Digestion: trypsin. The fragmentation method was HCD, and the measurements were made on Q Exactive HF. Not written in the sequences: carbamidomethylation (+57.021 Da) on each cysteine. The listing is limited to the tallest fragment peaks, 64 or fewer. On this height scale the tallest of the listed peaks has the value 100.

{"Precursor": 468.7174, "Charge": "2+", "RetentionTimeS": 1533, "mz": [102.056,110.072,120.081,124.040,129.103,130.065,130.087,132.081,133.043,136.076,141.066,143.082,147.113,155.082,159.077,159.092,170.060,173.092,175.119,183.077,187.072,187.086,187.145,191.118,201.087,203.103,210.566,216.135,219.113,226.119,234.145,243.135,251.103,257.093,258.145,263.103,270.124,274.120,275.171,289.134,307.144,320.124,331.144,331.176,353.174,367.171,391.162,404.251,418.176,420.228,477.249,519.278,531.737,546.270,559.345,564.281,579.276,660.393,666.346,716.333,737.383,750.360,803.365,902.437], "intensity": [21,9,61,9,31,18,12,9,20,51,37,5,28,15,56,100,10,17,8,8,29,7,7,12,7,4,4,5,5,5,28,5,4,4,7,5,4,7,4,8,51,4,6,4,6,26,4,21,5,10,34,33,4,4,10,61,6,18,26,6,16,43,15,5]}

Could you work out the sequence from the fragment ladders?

Precursor: m/z 468.7174; charge: 2+; neutral mass: 935.420 Da.

The y ions, taken from the C-terminus, build up from water plus a proton (19.018):
y1 147.113: +128.095 = K
y2 307.144: +160.031 = C(+57.02)
y3 420.228: +113.084 = L/I
y4 477.249: +57.021 = G
y5 564.281: +87.032 = S
y6 750.360: +186.079 = W
Delta (MH+ - last y): 186.07 = a mass that would fit W, or A + D, or E + G

What the steps support is <186.07>WSGLCK; they leave the rest open. Leu and Ile weigh the same, so both are written L.

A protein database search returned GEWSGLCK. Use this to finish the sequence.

186.07 Da is GE, whose residues add up to 186.064.
Whole peptide: calculated 935.417 Da, measured 935.420.

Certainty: confident, 99%
Peak annotations: 102.056 immonium E; 129.103 y(1)-H2O; 130.087 y(1)-NH3; 133.043 immonium C(cam); 147.113 y(1); 159.077 a(2); 159.092 immonium W; 187.072 b(2); 258.145 internal-SGL; 274.120 internal-WS; 289.134 y(2)-H2O; 307.144 y(2); 331.144 internal-GLC; 367.171 y(6)-NH3++; 418.176 internal-SGLC; 420.228 y(3); 477.249 y(4); 546.270 y(5)-H2O; 564.281 y(5); 750.360 y(6)